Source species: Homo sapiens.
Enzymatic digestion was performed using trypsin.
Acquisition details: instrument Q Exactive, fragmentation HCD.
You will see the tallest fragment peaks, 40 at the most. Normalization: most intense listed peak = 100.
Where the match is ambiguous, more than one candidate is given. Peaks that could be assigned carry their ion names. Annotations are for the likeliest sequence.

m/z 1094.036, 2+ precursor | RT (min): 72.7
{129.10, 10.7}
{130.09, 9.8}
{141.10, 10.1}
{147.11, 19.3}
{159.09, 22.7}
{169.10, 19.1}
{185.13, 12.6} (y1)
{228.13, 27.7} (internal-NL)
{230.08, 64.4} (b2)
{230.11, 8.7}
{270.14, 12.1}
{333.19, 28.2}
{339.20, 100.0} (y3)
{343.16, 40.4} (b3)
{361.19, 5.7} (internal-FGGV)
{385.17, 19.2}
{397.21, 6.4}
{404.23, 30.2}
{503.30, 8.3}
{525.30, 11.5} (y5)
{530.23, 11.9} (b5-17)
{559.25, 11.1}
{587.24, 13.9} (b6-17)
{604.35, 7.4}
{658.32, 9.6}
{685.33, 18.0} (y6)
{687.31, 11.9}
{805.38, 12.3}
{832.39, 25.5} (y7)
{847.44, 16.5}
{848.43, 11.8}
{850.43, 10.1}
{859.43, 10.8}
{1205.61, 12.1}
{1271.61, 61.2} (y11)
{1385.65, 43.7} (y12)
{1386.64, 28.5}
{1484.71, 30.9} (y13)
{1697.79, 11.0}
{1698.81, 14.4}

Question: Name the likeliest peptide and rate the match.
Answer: DNLFGGVVNPNEVFC(cam)SVPGR(+10)
Est. probability: 90%

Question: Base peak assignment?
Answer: mz=339.20; ion=y3; description=the last 3 residues (PGR), charge 1+